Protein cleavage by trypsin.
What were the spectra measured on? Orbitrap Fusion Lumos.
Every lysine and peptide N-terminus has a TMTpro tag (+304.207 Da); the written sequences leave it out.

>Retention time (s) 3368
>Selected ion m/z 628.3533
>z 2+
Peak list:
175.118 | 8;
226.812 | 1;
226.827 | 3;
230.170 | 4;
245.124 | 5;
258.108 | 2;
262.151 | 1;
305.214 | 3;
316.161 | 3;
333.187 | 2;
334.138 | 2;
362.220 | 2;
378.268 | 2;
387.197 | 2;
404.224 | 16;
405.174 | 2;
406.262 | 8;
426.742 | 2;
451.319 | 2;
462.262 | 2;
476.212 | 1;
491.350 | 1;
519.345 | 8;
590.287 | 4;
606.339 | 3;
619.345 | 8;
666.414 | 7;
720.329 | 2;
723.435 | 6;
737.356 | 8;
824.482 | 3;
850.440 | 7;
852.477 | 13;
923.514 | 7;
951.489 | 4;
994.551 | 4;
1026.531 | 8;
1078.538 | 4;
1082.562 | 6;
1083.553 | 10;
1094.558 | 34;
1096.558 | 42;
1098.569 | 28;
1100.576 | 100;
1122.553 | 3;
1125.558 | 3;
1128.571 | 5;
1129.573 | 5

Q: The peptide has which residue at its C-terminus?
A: R, arginine.

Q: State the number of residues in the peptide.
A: Its length is 9 residues.

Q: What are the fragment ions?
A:
- y1, 175.12
- y2, 262.15
- y3, 333.19
- y4, 404.22
- y6, 590.29
- y7, 737.36
- y8, 850.44
- b1, 406.26
- b2, 519.35
- b3, 666.41
- b4, 723.44
- b5, 852.48
- b6, 923.51
- b7, 994.55
- y2-17, 245.12
- y3-17, 316.16
- y4-17, 387.20
- y7-17, 720.33
- a1, 378.27
- a2, 491.35
- a5, 824.48
- parent-18(2+), 619.35
- internal GEA, 258.11
- internal FGE, 334.14
- internal FGEA, 405.17
- whole tag, 305.21

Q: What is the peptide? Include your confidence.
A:
1. TIFGEAASR | 0.99

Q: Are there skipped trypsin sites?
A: No.

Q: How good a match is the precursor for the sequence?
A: With a calculated m/z of 628.3519, the error comes to +2.2 ppm.